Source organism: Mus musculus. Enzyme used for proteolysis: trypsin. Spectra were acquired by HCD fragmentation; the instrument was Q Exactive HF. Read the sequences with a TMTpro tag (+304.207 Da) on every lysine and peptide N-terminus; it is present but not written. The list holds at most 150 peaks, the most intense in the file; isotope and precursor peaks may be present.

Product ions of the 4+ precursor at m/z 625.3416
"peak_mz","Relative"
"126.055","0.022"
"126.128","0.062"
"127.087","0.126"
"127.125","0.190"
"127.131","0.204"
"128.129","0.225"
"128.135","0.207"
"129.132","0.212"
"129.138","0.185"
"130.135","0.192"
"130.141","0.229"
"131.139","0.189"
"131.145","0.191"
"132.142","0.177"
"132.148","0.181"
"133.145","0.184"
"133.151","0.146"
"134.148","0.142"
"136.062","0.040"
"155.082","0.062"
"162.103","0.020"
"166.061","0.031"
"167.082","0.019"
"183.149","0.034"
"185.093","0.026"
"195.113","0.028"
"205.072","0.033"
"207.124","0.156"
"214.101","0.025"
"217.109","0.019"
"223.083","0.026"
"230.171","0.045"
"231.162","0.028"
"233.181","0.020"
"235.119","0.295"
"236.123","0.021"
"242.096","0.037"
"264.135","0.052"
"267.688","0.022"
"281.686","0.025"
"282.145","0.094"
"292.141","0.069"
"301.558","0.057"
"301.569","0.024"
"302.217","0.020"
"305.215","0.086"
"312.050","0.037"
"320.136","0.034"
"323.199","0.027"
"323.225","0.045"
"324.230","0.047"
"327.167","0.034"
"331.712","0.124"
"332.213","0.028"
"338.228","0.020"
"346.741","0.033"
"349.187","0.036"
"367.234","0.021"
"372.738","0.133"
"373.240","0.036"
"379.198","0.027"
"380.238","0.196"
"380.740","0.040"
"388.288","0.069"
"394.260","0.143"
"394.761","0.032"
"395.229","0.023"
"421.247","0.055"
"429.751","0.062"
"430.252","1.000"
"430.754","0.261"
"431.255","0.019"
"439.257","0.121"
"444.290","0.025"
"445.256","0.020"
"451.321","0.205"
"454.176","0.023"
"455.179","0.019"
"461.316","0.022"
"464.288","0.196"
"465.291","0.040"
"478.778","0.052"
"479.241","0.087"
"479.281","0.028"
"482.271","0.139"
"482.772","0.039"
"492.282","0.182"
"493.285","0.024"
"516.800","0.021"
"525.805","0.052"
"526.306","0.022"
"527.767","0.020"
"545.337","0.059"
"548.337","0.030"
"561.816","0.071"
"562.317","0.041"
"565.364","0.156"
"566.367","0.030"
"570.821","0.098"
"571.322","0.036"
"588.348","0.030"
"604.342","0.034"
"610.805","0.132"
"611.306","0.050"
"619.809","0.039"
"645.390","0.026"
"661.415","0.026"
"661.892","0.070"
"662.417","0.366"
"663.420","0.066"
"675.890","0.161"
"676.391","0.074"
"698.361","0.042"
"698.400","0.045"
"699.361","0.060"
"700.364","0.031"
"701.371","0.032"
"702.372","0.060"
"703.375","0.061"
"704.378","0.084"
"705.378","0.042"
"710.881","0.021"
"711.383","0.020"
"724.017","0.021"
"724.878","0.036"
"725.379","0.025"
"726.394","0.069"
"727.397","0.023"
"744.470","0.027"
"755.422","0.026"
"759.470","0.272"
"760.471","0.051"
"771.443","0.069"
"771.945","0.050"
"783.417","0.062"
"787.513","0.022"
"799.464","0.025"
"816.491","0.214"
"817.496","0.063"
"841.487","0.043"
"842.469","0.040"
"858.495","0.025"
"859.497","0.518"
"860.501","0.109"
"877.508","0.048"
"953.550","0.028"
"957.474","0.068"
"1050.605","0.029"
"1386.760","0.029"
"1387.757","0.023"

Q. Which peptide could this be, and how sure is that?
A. RTLS[+79.9663]DPPSPLPHGPPNK - almost certain, 99%

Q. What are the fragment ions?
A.
126.13 reporter
127.09 int GP-CO
127.13 reporter
127.13 reporter
128.13 reporter
128.14 reporter
129.13 reporter
129.14 reporter
130.14 reporter
130.14 reporter
131.14 reporter
131.15 reporter
132.14 reporter
132.15 reporter
133.15 reporter
133.15 reporter
134.15 reporter
155.08 int GP
167.08 int PS-H2O
185.09 int PS
195.11 int PP
207.12 int PH-CO
231.16 b1++
235.12 int PH
236.12 int PH M+1
264.14 int PPS-H2O
281.69 b2++
282.15 int PPS
292.14 int PHG
305.22 intact tag
323.20 y3-NH3++
331.71 y3++
332.21 y3++ M+1
338.23 b3++
372.74 b4-H3PO4++
373.24 b4-H3PO4++ M+1
379.20 int PPSP
380.24 y4++
380.74 y4++ M+1
395.23 int PSPL
430.25 b5-H3PO4++
430.75 b5-H3PO4++ M+1
431.26 b5-H3PO4++ M+2
445.26 int PLPH
451.32 y1
461.32 b1
478.78 b6-H3PO4++
479.24 b5++
479.28 b6-H3PO4++ M+1
492.28 int PPSPL
493.29 int PPSPL M+1
525.81 y7++
526.31 y7++ M+1
527.77 b6++
545.34 b2-NH3
548.34 y2-NH3
565.36 y2
566.37 y2 M+1
570.82 b8-H3PO4++
571.32 b8-H3PO4++ M+1
610.81 b8-H2O++
611.31 b8-H2O++ M+1
619.81 b8++
645.39 y3-NH3
662.42 y3
663.42 y3 M+1
675.89 b10-H3PO4++
676.39 b10-H3PO4++ M+1
724.88 b10++
725.38 b10++ M+1
744.47 b4-H3PO4
759.47 y4
760.47 y4 M+1
771.44 y12++
771.95 y12++ M+1
799.46 y5-NH3
816.49 y5
817.50 y5 M+1
859.50 b5-H3PO4
860.50 b5-H3PO4 M+1
953.55 y6
957.47 b5
1050.61 y7

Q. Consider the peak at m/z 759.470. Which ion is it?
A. The ion observed at m/z 759.470 is y4. It represents the last 4 residues (PPNK), charge 1+.

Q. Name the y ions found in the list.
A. y1, y2, y3, y4, y5, y6, y7 and y12.